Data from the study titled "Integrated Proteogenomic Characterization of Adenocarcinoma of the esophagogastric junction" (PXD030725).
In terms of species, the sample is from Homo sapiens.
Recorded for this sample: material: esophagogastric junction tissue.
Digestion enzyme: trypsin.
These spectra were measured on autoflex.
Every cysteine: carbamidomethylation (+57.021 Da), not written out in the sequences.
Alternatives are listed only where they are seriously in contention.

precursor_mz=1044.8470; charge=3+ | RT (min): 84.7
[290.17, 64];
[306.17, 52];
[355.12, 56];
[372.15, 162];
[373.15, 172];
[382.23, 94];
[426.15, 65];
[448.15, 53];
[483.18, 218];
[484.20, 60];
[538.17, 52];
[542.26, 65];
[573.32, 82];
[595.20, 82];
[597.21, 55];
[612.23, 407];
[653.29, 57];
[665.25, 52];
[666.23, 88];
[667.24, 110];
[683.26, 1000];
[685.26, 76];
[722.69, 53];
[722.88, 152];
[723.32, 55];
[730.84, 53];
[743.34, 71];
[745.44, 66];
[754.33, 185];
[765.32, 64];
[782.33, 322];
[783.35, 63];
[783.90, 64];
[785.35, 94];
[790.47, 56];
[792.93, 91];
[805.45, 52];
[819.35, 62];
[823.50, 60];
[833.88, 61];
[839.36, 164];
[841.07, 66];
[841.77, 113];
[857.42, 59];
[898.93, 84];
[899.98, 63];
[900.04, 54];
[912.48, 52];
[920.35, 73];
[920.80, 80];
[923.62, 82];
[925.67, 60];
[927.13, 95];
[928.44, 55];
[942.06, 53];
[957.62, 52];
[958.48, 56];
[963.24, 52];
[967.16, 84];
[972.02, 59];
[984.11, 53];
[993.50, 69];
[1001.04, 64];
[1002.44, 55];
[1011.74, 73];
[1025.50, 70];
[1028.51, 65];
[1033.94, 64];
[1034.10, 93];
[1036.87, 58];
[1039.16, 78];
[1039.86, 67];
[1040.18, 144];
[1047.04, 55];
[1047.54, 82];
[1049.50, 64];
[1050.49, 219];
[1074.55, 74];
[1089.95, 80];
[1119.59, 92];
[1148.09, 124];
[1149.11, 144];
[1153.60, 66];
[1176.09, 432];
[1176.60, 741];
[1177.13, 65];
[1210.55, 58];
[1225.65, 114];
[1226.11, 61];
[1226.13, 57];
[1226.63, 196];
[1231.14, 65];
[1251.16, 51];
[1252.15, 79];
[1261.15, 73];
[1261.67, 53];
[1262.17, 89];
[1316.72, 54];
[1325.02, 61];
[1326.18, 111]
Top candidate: [-17.0265]-QENQEAVGGFFSQIGELYVVHHLWAYK
Estimated probability: 90%
Mods: cyclisation to pyroglutamate on the N-terminus | Calculated monoisotopic mass: 3131.5141 Da | Bond coverage: 7 of 26 | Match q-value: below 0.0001 | Protein match: Protein NipSnap homolog 1 (NIPSNAP1, Q9BPW8) | Order not fixed by the main ion series: Q1-N3, G9-F11, S12-K27
Assignments:
b6	683.26
y20(2+) M+1	1176.60
y20(2+)	1176.09
b5	612.23
b7	782.33
b4	483.18
a7	754.33
b8	839.36
int ENQ	372.15
y21(2+)	1225.65
b6-NH3	666.23
b5-NH3	595.20
y22-H2O(2+)	1252.15
p-NH3(3+)	1039.16
y22(2+)	1261.15
b7-NH3	765.32
y16(2+)	972.02
b3	355.12
b6-H2O	665.25